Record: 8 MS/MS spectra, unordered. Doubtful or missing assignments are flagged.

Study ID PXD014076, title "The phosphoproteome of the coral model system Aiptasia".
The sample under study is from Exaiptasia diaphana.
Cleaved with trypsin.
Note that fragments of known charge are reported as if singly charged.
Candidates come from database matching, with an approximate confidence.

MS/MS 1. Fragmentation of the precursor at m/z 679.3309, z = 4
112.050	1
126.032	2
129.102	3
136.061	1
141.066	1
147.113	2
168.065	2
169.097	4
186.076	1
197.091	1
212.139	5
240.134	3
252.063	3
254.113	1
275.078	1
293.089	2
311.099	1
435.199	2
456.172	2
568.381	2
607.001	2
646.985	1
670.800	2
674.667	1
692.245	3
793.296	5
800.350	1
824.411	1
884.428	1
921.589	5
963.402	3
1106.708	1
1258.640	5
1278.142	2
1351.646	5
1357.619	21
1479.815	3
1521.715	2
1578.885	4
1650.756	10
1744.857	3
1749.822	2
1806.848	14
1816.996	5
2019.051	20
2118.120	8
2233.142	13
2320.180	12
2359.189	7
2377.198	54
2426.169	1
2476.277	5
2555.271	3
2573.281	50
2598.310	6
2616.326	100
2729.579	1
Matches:
* AS[Phospho]VGSDVSDTHVDEEGKPKQPPVKK - 75%
* ASVGS[Phospho]DVSDTHVDEEGKPKQPPVKK - 20%
Too few site-determining ions to place the modification firmly.
From protein: Uncharacterized protein (A0A913XAP5)
Marked peaks (top candidate): 129.102: y1-H2O; 141.066: b2-H3PO4; 147.113: y1; 240.134: b3-H3PO4; 568.381: y5; 921.589: y8; 1106.708: y10; 1479.815: y13; 1578.885: y14; 1816.996: y16; 2019.051: y18; 2118.120: y19; 2233.142: y20; 2320.180: y21; 2359.189: y22-H2O; 2377.198: y22; 2476.277: y23

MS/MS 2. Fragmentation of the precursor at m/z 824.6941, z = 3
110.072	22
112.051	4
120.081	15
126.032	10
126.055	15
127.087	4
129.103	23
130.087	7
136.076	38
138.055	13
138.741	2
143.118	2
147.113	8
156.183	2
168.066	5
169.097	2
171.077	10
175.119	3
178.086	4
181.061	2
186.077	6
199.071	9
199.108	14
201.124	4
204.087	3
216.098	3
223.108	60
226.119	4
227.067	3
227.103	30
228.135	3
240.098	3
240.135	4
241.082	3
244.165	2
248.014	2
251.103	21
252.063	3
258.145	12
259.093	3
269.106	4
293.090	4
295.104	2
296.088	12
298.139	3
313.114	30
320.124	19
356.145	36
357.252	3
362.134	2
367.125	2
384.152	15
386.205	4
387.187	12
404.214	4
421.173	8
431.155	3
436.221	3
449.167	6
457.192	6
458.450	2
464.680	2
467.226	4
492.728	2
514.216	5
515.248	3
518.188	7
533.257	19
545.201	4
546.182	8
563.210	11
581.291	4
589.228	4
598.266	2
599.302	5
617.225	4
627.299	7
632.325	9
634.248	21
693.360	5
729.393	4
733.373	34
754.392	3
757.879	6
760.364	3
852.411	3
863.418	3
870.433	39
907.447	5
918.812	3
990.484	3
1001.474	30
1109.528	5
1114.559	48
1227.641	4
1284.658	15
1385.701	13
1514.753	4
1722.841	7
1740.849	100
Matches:
* SYS[Phospho]ENAPEETGILMHTVEQEK - 98%
Modifications: phosphorylation on S3
Marked peaks: 110.072: imm(H); 129.103: y1-H2O; 130.087: y1-NH3; 136.076: imm(Y); 147.113: y1; 169.097: AP internal; 199.108: PE-CO internal; 201.124: TV internal; 223.108: a2; 227.103: PE internal; 241.082: EE-H2O internal; 251.103: b2; 258.145: y2-H2O; 259.093: EE internal; 269.106: MH internal; 298.139: APE internal; 320.124: b3-H3PO4; 356.145: PEE internal; 386.205: y3-H2O; 387.187: y3-NH3; 404.214: y3; 449.167: b4-H3PO4; 457.192: PEET internal; 467.226: HTVE internal; 492.728: y8-NH3++; 514.216: PEETG internal; 515.248: y4-H2O; 533.257: y4; 563.210: b5-H3PO4; 627.299: PEETGI internal; 632.325: y5; 634.248: b6-H3PO4; 693.360: y12++; 733.373: y6; 757.879: y13++; 870.433: y7; 1001.474: y8; 1114.559: y9; 1227.641: y10; 1284.658: y11; 1385.701: y12; 1514.753: y13; 1722.841: y15-H2O; 1740.849: y15

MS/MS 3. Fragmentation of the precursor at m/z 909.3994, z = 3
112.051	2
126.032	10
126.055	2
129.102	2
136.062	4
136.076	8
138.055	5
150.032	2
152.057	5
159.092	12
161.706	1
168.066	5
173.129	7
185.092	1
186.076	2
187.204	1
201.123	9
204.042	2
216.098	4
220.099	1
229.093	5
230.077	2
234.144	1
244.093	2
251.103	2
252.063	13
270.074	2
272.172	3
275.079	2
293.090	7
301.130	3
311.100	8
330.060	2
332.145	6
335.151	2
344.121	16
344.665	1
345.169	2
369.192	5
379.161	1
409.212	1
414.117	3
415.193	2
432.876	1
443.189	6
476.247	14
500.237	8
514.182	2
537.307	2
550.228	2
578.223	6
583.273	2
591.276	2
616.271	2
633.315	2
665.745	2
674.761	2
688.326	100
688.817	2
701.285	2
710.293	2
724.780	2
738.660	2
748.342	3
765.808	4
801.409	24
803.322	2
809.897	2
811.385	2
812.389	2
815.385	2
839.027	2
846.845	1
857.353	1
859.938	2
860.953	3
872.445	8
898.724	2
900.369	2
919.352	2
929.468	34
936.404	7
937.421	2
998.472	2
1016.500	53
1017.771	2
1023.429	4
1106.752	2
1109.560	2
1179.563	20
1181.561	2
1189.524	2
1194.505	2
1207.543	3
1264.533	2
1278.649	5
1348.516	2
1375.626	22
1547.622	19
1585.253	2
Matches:
* VTWNDEKSDNDNEYSGALPDGGQSK - 99%
Modifications: none
Marked peaks: 129.102: y1-H2O; 136.076: imm(Y); 159.092: imm(W); 173.129: a2; 201.123: b2; 216.098: QS internal; 230.077: ND internal; 234.144: y2; 244.093: NE internal; 251.103: YS internal; 301.130: WN internal; 344.121: NDN internal; 344.665: y7++; 369.192: b3-H2O; 379.161: YSGA internal; 476.247: y5; 500.237: y11-NH3++; 591.276: y6; 616.271: b5; 688.326: y7; 701.285: b12-NH3++; 765.808: b13-NH3++; 801.409: y8; 846.845: b14-H2O++; 872.445: y9; 919.352: b16-NH3++; 929.468: y10; 1016.500: y11; 1179.563: y12; 1547.622: b13

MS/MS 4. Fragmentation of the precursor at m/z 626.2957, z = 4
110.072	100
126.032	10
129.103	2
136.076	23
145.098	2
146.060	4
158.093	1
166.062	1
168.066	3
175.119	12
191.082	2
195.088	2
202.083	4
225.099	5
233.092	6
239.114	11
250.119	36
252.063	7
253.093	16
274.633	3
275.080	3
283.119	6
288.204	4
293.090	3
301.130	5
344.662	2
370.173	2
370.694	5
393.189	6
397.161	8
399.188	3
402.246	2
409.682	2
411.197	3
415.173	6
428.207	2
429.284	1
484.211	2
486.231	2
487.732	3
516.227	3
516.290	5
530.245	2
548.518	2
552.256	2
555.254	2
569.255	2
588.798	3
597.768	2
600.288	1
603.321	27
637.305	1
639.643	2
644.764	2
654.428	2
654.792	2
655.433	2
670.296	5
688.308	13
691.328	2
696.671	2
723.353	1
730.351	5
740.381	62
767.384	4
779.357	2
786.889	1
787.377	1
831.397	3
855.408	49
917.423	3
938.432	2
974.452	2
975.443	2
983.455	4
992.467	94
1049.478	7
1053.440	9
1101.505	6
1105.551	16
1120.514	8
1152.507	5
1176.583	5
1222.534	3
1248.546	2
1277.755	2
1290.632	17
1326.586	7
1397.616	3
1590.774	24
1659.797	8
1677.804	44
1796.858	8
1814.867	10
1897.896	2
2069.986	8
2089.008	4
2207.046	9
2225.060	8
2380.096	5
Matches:
* NYHTATHSGGSVNAIHDHSNNIR - 99%
Modifications: none | From protein: Uncharacterized protein (A0A913X4C4)
Marked peaks: 110.072: imm(H); 136.076: imm(Y); 158.093: y1-NH3; 175.119: y1; 202.083: SN internal; 225.099: HS internal; 239.114: HT internal; 250.119: a2; 253.093: HD internal; 288.204: y2; 301.130: YH internal; 370.694: y6++; 397.161: b3-H2O; 402.246: y3; 411.197: HTAT internal; 415.173: b3; 428.207: y7++; 487.732: y8-H2O++; 516.290: y4; 588.798: y10++; 597.768: b12-H2O++; 603.321: y5; 637.305: y11-NH3++; 654.792: b13-H2O++; 670.296: b6-H2O; 688.308: b6; 696.671: y20+++; 723.353: y6-NH3; 730.351: y13-NH3++; 740.381: y6; 767.384: y14++; 786.889: y15-H2O++; 787.377: y15-NH3++; 855.408: y7; 974.452: y8-H2O; 975.443: y8-NH3; 992.467: y8; 1105.551: y9; 1176.583: y10; 1290.632: y11; 1326.586: b13; 1397.616: b14; 1590.774: y15; 1659.797: y16-H2O; 1677.804: y16; 1796.858: y17-H2O; 1814.867: y17; 1897.896: y18-H2O; 2069.986: y20-H2O; 2207.046: y21-H2O; 2225.060: y21

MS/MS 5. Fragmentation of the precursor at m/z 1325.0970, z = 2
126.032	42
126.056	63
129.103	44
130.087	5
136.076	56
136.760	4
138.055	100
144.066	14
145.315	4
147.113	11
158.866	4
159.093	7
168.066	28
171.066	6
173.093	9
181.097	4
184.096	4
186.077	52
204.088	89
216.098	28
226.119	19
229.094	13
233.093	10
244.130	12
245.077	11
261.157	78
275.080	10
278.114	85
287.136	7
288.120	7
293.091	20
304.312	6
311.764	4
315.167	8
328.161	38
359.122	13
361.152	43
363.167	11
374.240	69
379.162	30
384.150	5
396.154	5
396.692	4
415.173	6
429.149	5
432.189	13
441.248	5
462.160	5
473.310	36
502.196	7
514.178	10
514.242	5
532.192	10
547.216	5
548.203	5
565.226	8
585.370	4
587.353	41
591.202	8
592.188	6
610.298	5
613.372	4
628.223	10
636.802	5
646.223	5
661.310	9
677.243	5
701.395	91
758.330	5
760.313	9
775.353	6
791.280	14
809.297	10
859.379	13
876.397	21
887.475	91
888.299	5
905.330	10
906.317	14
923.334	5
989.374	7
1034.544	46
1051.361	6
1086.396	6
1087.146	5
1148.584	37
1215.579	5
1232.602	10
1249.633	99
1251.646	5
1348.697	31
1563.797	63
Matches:
* YNTADEDNYSQVTNFWNNVLNK - 99%
Modifications: none | From protein: Catalase (A0A913WTG8)
Marked peaks: 129.103: y1-H2O; 130.087: y1-NH3; 136.076: imm(Y); 147.113: y1; 159.093: imm(W); 173.093: TA internal; 216.098: NT internal; 229.094: NN internal; 244.130: y2-NH3; 245.077: DE internal; 261.157: y2; 278.114: b2; 287.136: NTA internal; 288.120: TAD internal; 315.167: SQV internal; 328.161: NNV internal; 359.122: EDN internal; 361.152: b3-H2O; 363.167: TNF internal; 374.240: y3; 379.162: b3; 415.173: WNN internal; 432.189: b4-H2O; 441.248: NNVL internal; 473.310: y4; 514.242: WNNV internal; 547.216: b5-H2O; 548.203: b5-NH3; 565.226: b5; 587.353: y5; 677.243: b6-NH3; 701.395: y6; 791.280: b7-H2O; 809.297: b7; 887.475: y7; 905.330: b8-H2O; 906.317: b8-NH3; 923.334: b8; 1034.544: y8; 1086.396: b9; 1148.584: y9; 1232.602: y10-NH3; 1249.633: y10; 1348.697: y11; 1563.797: y13

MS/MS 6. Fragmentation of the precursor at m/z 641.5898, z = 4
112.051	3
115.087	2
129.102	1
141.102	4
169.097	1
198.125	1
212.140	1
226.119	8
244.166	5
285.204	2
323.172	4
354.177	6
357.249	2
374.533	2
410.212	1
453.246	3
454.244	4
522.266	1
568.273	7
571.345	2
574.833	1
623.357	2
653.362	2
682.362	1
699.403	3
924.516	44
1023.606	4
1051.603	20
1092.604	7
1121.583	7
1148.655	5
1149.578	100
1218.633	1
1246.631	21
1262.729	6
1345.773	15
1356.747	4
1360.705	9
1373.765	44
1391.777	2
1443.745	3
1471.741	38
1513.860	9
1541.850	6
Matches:
* RKS[Phospho]ETTRPLPPQPAPQQVDLPK - 50%
* RKSETT[Phospho]RPLPPQPAPQQVDLPK - 20%
* RKSET[Phospho]TRPLPPQPAPQQVDLPK - 20%
Too few site-determining ions to place the modification firmly.
From protein: SH2 domain-containing protein (A0A913XZP2)
Marked peaks (top candidate): 129.102: y1-H2O; 141.102: PA-CO internal; 169.097: PA internal; 198.125: PQ-CO internal; 226.119: PQ internal; 244.166: y2; 285.204: b2; 323.172: PPQ internal; 354.177: PQQ internal; 357.249: y3; 453.246: PQQV internal; 454.244: y8-NH3++; 522.266: PAPQQ internal; 568.273: PQQVD internal; 571.345: y5; 574.833: b10-H3PO4++; 623.357: b11-H3PO4++; 699.403: y6; 924.516: y8; 1051.603: b9-H3PO4; 1092.604: y10; 1121.583: a9; 1148.655: b10-H3PO4; 1149.578: b9; 1218.633: a10; 1246.631: b10; 1373.765: b12-H3PO4; 1443.745: a12; 1471.741: b12; 1541.850: b14-H3PO4

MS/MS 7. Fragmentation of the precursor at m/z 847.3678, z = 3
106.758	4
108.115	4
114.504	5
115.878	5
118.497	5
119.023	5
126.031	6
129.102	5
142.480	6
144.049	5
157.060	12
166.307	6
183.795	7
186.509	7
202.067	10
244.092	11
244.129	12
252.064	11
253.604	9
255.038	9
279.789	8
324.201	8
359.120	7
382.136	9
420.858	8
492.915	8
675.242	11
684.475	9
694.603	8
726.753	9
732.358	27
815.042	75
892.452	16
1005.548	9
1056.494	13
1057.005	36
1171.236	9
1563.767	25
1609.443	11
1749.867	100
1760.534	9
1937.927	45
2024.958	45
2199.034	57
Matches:
* S[Phospho]SSSSSGMSVTQDDVLMDLETKR - 45%
* SS[Phospho]SSSSGMSVTQDDVLMDLETKR - 40%
Too few site-determining ions to place the modification firmly.
From protein: Uncharacterized protein (A0A913YC05)
Marked peaks (top candidate): 157.060: b2-H3PO4; 244.092: b3-H3PO4; 255.038: b2; 359.120: QDD internal; 892.452: y7; 1005.548: y8; 1056.494: y19++; 1563.767: y13; 1749.867: y15; 1937.927: y17; 2024.958: y18; 2199.034: y20

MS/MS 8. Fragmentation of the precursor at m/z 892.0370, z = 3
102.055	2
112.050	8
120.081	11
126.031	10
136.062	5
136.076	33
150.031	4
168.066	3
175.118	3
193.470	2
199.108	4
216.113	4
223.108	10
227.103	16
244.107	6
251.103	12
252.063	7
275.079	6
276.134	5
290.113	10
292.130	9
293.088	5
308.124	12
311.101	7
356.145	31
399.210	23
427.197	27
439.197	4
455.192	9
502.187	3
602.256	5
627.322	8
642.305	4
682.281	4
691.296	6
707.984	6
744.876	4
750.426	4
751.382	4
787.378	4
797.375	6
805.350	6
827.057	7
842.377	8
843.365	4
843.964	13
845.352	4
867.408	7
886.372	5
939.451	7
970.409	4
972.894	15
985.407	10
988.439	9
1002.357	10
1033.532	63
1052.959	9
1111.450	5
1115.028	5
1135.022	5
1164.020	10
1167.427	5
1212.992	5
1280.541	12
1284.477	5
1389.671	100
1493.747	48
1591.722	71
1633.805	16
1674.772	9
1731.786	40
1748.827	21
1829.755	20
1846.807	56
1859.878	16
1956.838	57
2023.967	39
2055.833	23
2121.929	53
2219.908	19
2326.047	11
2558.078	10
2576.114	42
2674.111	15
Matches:
* YSGFFQDGT[Phospho]PLTGSRAS[Phospho]DLDHSR - 60%
* YSGFFQDGT[Phospho]PLTGS[Phospho]RASDLDHSR - 25%
* YSGFFQDGT[Phospho]PLT[Phospho]GSRASDLDHSR - 10%
Too few site-determining ions to place the modification firmly.
Marked peaks (top candidate): 120.081: imm(F); 136.076: imm(Y); 175.118: y1; 223.108: a2; 251.103: b2; 276.134: FQ internal; 290.113: b3-H2O; 292.130: SGF internal; 308.124: b3; 399.210: y3; 427.197: a4; 439.197: SGFF internal; 455.192: b4; 602.256: b5; 627.322: y5; 642.305: y12-H3PO4++; 691.296: y12++; 845.352: b7; 972.894: y17++; 985.407: b9-H3PO4; 1280.541: y11; 1493.747: y14-H3PO4; 1591.722: y14; 1674.772: y15-H3PO4; 1731.786: y16-H3PO4; 1829.755: y16; 1846.807: y17-H3PO4; 2121.929: y19-H3PO4; 2219.908: y19; 2674.111: prec